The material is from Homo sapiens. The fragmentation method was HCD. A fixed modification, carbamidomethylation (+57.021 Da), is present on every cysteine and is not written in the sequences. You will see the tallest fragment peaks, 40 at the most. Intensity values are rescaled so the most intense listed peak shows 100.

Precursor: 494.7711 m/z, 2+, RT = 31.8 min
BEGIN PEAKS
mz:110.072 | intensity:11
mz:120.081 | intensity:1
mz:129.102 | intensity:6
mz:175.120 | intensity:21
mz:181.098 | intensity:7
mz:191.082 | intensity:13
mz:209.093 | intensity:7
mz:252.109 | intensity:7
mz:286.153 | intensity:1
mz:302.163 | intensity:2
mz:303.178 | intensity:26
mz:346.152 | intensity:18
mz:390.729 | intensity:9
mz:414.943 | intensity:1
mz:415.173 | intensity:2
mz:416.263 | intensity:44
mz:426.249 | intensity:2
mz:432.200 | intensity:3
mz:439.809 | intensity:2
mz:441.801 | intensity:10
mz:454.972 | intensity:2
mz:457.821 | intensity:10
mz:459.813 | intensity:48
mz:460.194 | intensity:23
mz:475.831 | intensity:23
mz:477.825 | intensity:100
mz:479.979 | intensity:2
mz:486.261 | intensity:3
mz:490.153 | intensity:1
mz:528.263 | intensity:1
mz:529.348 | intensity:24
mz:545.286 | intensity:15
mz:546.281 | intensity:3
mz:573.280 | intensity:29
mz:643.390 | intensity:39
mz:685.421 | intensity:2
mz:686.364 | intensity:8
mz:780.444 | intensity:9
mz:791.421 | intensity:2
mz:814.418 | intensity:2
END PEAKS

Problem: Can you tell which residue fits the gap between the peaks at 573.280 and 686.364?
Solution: The two peaks differ by 113.084; this matches leucine or isoleucine (L/I), residue mass 113.084.

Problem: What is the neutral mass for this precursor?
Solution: Using (m/z − 1.00728) × 2, the mass is 987.528 Da.

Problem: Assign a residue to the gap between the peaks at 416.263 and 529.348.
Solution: With a residue mass of 113.084, leucine or isoleucine (L/I) matches the gap of 113.085.

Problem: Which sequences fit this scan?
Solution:
1) [Gln->pyro-Glu]-QPHNILQR, probability 0.99

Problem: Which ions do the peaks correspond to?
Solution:
110.072 imm H
175.120 y1
181.098 a2
191.082 b2-H2O
209.093 b2
252.109 int(HN)
286.153 y2-NH3
303.178 y2
346.152 b3
390.729 y6^2
416.263 y3
432.200 a4
460.194 b4
486.261 precursor-NH3^2
529.348 y4
545.286 a5
573.280 b5
643.390 y5
686.364 b6
780.444 y6
814.418 b7

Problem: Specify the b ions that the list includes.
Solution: b2, b3, b4, b5, b6 and b7.

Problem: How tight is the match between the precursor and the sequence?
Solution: The theoretical value, m/z 494.7698, yields a relative error of +2.7 ppm.